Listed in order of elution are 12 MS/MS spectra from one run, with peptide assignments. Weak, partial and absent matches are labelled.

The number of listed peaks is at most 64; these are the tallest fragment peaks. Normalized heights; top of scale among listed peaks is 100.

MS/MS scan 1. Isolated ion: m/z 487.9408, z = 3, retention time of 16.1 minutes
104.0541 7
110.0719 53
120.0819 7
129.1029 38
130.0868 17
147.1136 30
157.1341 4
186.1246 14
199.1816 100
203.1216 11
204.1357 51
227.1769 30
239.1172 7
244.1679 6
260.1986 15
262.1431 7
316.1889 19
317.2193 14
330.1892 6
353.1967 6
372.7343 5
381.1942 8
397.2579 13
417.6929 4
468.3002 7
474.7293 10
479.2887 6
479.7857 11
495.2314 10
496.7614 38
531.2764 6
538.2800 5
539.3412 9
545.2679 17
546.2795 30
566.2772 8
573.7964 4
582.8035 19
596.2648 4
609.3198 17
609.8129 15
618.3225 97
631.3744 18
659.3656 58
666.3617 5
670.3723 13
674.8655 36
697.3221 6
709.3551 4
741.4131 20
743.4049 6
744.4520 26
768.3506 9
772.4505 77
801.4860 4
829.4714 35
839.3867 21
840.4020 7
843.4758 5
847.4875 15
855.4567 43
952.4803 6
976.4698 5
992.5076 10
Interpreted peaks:
199.1816	a2
618.3225	y12²⁺
110.0719	immonium H
855.4567	y8
129.1029	y1-H2O
496.7614	y9²⁺
674.8655	y13²⁺
227.1769	b2
147.1136	y1
741.4131	y7
582.8035	y11²⁺
609.3198	y12-H2O²⁺
130.0868	y1-NH3
609.8129	y12-NH3²⁺
260.1986	y2
670.3723	y6
397.2579	y3
992.5076	y9
468.3002	y4
239.1172	internal TH
104.0541	immonium M
538.2800	y10-H2O²⁺
573.7964	y11-H2O²⁺
Hits:
1. LLAATHNAMAAHLK 99%

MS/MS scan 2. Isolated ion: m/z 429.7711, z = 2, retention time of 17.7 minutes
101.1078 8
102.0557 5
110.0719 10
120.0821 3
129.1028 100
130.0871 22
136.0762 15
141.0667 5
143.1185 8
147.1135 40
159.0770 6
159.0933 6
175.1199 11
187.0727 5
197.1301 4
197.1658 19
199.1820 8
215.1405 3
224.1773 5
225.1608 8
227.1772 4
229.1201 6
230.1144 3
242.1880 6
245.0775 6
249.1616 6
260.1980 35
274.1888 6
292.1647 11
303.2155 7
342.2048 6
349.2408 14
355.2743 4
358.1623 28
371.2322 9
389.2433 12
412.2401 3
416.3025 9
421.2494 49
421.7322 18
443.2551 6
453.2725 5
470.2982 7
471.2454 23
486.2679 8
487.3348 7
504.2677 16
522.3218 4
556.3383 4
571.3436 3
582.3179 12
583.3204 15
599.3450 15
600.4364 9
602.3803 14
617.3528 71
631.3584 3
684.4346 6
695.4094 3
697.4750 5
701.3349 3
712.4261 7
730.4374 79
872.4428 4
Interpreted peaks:
129.1028	y1-H2O
730.4374	y6
617.3528	y5
147.1135	y1
260.1980	y2
358.1623	internal LDE
471.2454	internal LLDE
130.0871	y1-NH3
504.2677	y4
599.3450	b5
389.2433	y3
582.3179	b5-NH3
371.2322	y3-H2O
225.1608	b2-NH3
101.1078	a1
199.1820	internal LL-CO
712.4261	b6
470.2982	b4
242.1880	b2
684.4346	a6
245.0775	internal DE
229.1201	internal LD
342.2048	internal LLD
102.0557	immonium E
453.2725	b4-NH3
224.1773	b2-H2O
227.1772	internal LL
355.2743	b3
571.3436	a5
695.4094	b6-NH3
Hits:
1. KLLDEIK 99%

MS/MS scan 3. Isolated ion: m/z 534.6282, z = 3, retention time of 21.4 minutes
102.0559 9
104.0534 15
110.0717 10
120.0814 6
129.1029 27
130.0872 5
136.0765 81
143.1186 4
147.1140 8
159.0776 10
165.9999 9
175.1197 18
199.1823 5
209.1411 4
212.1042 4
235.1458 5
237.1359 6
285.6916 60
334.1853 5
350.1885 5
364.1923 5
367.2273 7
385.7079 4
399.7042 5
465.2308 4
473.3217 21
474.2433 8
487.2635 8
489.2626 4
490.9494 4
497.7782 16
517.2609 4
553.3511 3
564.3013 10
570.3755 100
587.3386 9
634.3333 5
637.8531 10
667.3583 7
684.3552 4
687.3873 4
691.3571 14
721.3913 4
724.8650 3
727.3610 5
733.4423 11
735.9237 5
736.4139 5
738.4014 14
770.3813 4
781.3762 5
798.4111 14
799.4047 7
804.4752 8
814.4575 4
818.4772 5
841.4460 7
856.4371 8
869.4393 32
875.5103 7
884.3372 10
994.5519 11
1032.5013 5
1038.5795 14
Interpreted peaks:
570.3755	y5
136.0765	immonium Y
285.6916	y5²⁺
869.4393	b8
473.3217	y4
175.1197	y1
104.0534	immonium M
798.4111	b7
1038.5795	y9
733.4423	y6
564.3013	b5
110.0717	immonium H
637.8531	y11²⁺
804.4752	y7
841.4460	a8
875.5103	y8
667.3583	internal PVHVYA
367.2273	y6²⁺
237.1359	internal VH
1032.5013	b9
399.7042	b7²⁺
735.9237	y13²⁺
727.3610	b6
364.1923	b6²⁺
465.2308	b4
209.1411	internal VH-CO
490.9494	y13³⁺
687.3873	y12²⁺
553.3511	y5-NH3
Hits:
1. MPVHVYAAYPGLKR 99%

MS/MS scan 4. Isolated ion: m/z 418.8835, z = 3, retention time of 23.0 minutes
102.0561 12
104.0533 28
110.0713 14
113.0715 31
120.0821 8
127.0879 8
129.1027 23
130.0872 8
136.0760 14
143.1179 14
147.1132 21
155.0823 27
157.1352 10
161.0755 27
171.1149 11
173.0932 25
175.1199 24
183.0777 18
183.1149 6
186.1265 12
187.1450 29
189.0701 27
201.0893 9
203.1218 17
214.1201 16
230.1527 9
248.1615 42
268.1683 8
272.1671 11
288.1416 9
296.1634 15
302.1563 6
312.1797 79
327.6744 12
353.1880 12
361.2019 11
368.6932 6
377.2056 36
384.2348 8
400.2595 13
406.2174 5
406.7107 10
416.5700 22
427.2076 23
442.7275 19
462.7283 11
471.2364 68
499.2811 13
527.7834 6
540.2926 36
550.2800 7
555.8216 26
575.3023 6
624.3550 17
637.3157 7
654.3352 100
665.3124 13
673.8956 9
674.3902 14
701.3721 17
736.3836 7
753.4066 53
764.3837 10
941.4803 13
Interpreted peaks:
654.3352	y5
312.1797	y2
471.2364	y8²⁺
753.4066	y6
377.2056	y6²⁺
540.2926	y4
104.0533	immonium M
189.0701	internal GM
161.0755	internal GM-CO
173.0932	a2
175.1199	y1
427.2076	y3
442.7275	y7²⁺
183.0777	b2-H2O
214.1201	internal VN
296.1634	b3-H2O
110.0713	immonium H
143.1179	internal LG-CO
353.1880	b4-H2O
327.6744	y5²⁺
102.0561	a1
186.1265	internal VN-CO
462.7283	y8-NH3²⁺
171.1149	internal LG
201.0893	b2
288.1416	internal GMV
637.3157	y5-NH3
736.3836	y6-NH3
527.7834	y9²⁺
302.1563	internal LGM
368.6932	y6-NH3²⁺
Hits:
1. EALGMVNLDHR 99%

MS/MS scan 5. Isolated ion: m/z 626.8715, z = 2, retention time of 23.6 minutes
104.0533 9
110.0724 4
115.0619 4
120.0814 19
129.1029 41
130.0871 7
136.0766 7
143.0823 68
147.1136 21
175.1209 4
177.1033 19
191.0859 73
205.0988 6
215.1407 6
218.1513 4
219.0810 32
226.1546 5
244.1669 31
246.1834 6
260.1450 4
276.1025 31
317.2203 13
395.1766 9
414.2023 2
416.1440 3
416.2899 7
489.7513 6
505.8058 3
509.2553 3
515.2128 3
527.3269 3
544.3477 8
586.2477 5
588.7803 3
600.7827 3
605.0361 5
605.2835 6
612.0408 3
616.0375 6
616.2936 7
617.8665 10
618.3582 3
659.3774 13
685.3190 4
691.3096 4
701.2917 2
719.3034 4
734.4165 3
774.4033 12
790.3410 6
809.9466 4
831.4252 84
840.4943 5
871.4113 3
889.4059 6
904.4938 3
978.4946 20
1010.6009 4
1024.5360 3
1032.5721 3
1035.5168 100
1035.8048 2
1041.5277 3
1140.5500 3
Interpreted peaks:
129.1029	y1-H2O
147.1136	y1
617.8665	parent-H2O²⁺
130.0871	y1-NH3
215.1407	a2
840.4943	y8
1010.6009	y10
218.1513	y2
110.0724	immonium H
618.3582	parent-NH3²⁺
904.4938	b9-H2O
505.8058	y10²⁺
Hits:
1. ELGLSHTALLAK 90%
Probably mixed in: SMGFGDDQVAVK [z=2] - b2 219.0810, y2 246.1834, b3 276.1025, y3 317.2203, y4 416.2899, y5 544.3477, y6 659.3774, y7 774.4033, y8 831.4252, y9 978.4946, y10 1035.5168

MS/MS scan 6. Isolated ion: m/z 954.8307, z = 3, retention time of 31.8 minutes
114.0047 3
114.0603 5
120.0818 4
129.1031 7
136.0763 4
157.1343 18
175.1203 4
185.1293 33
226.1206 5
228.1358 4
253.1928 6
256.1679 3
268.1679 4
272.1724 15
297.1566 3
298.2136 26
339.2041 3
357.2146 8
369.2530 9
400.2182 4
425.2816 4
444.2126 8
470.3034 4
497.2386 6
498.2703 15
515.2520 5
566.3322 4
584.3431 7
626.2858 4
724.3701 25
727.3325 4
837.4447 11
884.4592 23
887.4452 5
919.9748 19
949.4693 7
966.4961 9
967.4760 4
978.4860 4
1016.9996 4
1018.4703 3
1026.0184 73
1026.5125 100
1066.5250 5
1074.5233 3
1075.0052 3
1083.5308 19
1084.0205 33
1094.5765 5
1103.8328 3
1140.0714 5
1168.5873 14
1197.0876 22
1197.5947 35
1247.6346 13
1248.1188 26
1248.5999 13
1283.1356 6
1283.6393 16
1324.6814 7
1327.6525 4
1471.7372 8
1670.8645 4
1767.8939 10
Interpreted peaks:
1026.5125	y18²⁺+i
1026.0184	y18²⁺
1197.5947	y22²⁺+i
185.1293	b2
298.2136	b3
724.3701	y6
884.4592	y15²⁺
1197.0876	y22²⁺
919.9748	y16²⁺
1083.5308	y19²⁺
157.1343	a2
1283.6393	y24²⁺+i
272.1724	y2
498.2703	y4
1168.5873	y21²⁺
1247.6346	y23²⁺
837.4447	y7
1767.8939	y15
966.4961	y8
369.2530	b4
1471.7372	y12
1324.6814	y11
949.4693	y8-NH3
584.3431	b7
1283.1356	y24²⁺
1140.0714	y20²⁺
1094.5765	y9
226.1206	internal PQ
120.0818	immonium F
175.1203	y1
1670.8645	y14
470.3034	b5
1016.9996	y18-H2O²⁺
566.3322	b7-H2O
228.1358	internal GGL
1075.0052	y19-NH3²⁺
297.1566	internal APQ
1074.5233	y19-H2O²⁺
Hits:
1. AIIATGGLDPDAPQAFTEKELPEPEPR 99%

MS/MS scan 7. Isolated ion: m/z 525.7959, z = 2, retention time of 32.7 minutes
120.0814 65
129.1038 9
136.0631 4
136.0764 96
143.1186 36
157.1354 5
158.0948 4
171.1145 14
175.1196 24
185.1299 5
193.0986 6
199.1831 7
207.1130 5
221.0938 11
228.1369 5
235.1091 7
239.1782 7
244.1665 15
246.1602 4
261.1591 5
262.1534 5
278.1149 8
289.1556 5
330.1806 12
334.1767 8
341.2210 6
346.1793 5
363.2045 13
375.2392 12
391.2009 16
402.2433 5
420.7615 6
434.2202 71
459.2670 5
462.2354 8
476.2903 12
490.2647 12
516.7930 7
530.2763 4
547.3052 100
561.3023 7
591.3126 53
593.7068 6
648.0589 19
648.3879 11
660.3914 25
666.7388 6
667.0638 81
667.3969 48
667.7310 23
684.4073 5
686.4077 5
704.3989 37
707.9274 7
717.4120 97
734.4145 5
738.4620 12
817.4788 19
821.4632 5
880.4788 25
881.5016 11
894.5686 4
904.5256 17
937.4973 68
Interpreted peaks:
547.3052	y5
717.4120	y7
136.0764	immonium Y
434.2202	y4
937.4973	y9
143.1186	a2
660.3914	y6
880.4788	y8
175.1196	y1
391.2009	b4
171.1145	b2
363.2045	a4
221.0938	internal GY
278.1149	internal GYG
334.1767	b3
516.7930	parent-H2O²⁺
341.2210	internal GILG
193.0986	internal GY-CO
158.0948	y1-NH3
530.2763	y5-NH3
246.1602	y2
Hits:
1. LGYGILGMAR 99%

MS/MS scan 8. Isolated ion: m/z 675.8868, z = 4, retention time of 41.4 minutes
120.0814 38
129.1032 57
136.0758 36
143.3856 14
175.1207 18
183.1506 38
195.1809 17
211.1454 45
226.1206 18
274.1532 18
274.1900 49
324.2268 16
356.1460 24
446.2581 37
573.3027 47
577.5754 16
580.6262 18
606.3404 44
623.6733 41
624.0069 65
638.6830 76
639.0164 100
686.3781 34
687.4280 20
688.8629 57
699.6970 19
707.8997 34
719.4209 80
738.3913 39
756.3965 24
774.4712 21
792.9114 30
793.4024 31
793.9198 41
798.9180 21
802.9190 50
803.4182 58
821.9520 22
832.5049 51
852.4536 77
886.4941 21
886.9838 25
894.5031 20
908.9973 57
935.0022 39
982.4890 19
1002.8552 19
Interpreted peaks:
719.4209	b7
624.0069	y17³⁺+i
832.5049	b8
274.1900	y2
573.3027	y5
606.3404	b6
623.6733	y17³⁺
935.0022	y17²⁺
707.8997	y13²⁺
686.3781	y6
356.1460	internal PEE
821.9520	y15²⁺
886.4941	b17²⁺
175.1207	y1
324.2268	internal LLP
Hits:
1. AAVHQVLLPEEVSTLLADKLPSDVR 90%

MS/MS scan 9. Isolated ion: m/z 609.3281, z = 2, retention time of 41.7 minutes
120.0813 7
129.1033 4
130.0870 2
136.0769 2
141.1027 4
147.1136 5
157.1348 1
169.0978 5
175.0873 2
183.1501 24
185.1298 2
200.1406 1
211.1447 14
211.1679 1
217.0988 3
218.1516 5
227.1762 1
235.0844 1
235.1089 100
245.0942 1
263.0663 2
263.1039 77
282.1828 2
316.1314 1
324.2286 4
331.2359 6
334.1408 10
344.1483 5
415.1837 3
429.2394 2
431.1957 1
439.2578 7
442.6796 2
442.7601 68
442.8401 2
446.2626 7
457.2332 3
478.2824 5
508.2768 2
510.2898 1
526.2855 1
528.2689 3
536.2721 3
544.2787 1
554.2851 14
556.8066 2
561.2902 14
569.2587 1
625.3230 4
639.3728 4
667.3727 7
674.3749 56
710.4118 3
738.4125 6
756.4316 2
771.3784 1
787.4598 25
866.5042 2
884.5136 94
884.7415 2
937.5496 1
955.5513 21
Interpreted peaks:
235.1089	a2
884.5136	y8
263.1039	b2
442.7601	y8²⁺
674.3749	y6
787.4598	y7
183.1501	internal PI-CO
955.5513	y9
211.1447	internal PI
561.2902	y5
554.2851	internal PILDD
334.1408	b3
446.2626	y4
667.3727	internal PILDDL
439.2578	internal PILD
120.0813	immonium F
331.2359	y3
169.0978	internal AP
147.1136	y1
218.1516	y2
344.1483	internal LDD
478.2824	y9²⁺
141.1027	internal AP-CO
324.2286	internal PIL
129.1033	y1-H2O
415.1837	internal DDLA
457.2332	internal ILDD
282.1828	internal API
130.0870	y1-NH3
185.1298	internal LA
866.5042	y8-H2O
429.2394	y4-NH3
200.1406	y2-H2O
431.1957	b4
245.0942	b2-H2O
227.1762	internal IL
157.1348	internal LA-CO
544.2787	b5
316.1314	b3-H2O
Hits:
1. DFAPILDDLAK 99%

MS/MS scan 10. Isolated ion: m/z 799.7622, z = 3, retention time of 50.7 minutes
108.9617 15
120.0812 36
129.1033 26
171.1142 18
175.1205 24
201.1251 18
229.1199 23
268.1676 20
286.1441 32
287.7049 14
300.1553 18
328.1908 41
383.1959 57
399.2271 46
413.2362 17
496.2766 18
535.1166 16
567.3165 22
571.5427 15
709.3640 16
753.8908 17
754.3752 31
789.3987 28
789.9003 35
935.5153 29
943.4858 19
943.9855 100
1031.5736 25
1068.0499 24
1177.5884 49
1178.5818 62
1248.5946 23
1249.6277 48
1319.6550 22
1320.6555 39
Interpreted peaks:
1178.5818	y11+i
383.1959	internal PVAD
1177.5884	y11
399.2271	b4
328.1908	b3
120.0812	immonium F
286.1441	internal DVA
175.1205	y1
229.1199	b2
1319.6550	y13
567.3165	internal PVADLA
268.1676	internal PVA
943.4858	y19²⁺
300.1553	internal ADL
201.1251	a2
496.2766	internal PVADL
Hits:
1. LDVALPVADLAAAGGEVFFHGATR 90%

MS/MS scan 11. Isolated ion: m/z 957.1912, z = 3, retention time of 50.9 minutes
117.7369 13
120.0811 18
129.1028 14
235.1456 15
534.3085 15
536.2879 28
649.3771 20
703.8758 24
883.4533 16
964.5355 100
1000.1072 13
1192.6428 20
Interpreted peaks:
964.5355	y8
536.2879	y4
703.8758	b14²⁺
649.3771	y5
1192.6428	y10
120.0811	immonium F
534.3085	b5
Hits:
1. HSPLVLGVGVGENFLASDIPAFLPYTR 60%

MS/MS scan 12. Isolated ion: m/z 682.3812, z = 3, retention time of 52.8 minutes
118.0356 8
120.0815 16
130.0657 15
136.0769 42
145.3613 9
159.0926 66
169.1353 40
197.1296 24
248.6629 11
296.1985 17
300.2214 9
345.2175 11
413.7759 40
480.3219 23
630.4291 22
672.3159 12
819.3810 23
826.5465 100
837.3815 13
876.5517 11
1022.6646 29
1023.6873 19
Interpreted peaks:
826.5465	y8
159.0926	immonium W
413.7759	y8²⁺
169.1353	internal PV-CO
1022.6646	y10
197.1296	internal PV
480.3219	internal PVVLA
819.3810	b8-H2O
630.4291	y6
296.1985	internal VPV
120.0815	immonium F
837.3815	b8
672.3159	b7-H2O
Hits:
1. MTLADGTFWPVPVVLAVTK 60%

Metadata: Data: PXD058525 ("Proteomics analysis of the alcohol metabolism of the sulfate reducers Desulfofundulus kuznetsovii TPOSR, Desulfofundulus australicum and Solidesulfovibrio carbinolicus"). Recorded for this sample: material: cells; genotype: wild type; treatment: electron donor: methanol; dose: 20 mM; medium: sulfate basal medium with cobalt and vitamin B12; time: mid-exponential phase. Digest: trypsin. Instrument: Orbitrap Exploris 480, HCD.